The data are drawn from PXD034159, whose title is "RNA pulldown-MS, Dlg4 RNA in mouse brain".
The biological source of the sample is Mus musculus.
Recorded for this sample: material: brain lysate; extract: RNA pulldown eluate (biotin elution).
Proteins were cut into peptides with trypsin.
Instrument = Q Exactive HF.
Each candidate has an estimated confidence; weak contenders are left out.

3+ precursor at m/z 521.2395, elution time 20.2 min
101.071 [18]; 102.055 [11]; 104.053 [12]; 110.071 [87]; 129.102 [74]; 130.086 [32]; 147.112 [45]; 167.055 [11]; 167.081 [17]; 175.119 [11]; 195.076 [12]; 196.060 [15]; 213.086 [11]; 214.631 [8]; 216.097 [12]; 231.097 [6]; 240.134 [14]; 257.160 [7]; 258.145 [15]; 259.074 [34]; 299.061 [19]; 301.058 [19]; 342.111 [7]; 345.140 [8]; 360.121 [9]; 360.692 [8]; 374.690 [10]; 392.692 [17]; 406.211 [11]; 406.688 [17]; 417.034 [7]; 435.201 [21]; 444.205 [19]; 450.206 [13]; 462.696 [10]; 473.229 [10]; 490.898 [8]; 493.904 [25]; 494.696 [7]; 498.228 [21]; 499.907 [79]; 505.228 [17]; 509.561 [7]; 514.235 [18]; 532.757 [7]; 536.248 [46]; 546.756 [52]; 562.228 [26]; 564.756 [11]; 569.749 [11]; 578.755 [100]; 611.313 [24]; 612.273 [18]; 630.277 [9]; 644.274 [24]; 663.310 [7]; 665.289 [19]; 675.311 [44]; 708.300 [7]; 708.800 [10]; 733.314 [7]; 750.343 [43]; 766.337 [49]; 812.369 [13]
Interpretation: RM[Oxidation]EELHSQEMQK [very high, 99%]
Intensity explained: 62%; Backbone bonds with an ion: 8 of 11; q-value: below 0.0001; Organism: Mus musculus; Neutral mass: 1560.697 Da; Residues whose order the peaks leave open: R1-E4
Assigned peaks: y1 (147.112); y3 (406.211); y5 (663.310); y6 (750.343); y7 2+ (444.205); b4 (562.228); b5 (675.311); b6 (812.369); b6 2+ (406.688); b7 2+ (450.206); b8 2+ (514.235); b9 2+ (578.755); b10 2+ (644.274); b11 2+ (708.300); y1-H2O (129.102); y1-NH3 (130.086); y2-H2O (257.160); y2-NH3 (258.145); y6-NH3 (733.314); y7-H2O 2+ (435.201); b4-CH4SO (498.228); b5-CH4SO (611.313); b8-H2O 2+ (505.228); b9-H2O 2+ (569.749); parent-CH4SO 3+ (499.907); internal-SQ (216.097); internal-SQE (345.140); immonium Q (101.071); immonium E (102.055); immonium M (104.053); immonium H (110.071); b11 2+ 13C (708.800)